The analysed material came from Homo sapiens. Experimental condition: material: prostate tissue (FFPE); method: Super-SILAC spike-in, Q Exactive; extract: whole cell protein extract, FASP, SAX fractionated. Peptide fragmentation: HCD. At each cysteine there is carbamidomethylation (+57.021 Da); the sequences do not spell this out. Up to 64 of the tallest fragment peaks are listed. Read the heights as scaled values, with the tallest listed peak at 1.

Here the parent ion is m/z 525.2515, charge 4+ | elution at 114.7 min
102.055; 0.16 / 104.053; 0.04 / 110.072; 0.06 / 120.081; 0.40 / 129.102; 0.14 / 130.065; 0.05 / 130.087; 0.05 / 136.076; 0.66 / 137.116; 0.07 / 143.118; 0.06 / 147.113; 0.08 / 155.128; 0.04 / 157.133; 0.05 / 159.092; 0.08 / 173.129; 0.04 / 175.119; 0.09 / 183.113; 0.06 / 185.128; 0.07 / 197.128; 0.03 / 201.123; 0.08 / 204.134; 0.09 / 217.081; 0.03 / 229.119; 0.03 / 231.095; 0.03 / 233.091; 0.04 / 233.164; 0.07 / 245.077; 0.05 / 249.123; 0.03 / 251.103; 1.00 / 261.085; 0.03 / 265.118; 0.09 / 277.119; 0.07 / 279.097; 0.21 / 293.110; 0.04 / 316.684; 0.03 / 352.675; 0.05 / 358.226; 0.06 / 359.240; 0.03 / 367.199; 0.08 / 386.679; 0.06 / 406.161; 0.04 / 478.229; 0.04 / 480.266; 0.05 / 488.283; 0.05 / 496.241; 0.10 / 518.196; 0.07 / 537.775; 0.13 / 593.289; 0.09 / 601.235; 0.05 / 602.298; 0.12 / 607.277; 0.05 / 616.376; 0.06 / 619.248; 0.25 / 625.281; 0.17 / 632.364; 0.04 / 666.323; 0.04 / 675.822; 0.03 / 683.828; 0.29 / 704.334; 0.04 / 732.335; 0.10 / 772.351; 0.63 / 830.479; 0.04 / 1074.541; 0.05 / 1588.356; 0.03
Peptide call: MRDDTIYEDEDVKEAIR (0.99)
Calculated monoisotopic mass: 2096.9684 Da
Explained intensity: 34%
Backbone bonds with an ion: 11 of 16
Protein's organism: Homo sapiens
Order not fixed by the main ion series: M1-T5, A15-I16
Fragment ions:
* 102.055 = immonium E
* 104.053 = immonium M
* 136.076 = immonium Y
* 175.119 = y1
* 358.226 = y6^2
* 359.240 = y3
* 480.266 = y8^2
* 488.283 = y4
* 537.775 = y9^2
* 593.289 = y10-H2O^2
* 601.235 = b5-H2O
* 602.298 = y10^2
* 616.376 = y5
* 619.248 = b5
* 683.828 = y11^2
* 704.334 = a6
* 732.335 = b6
* 830.479 = y7
* 1074.541 = y9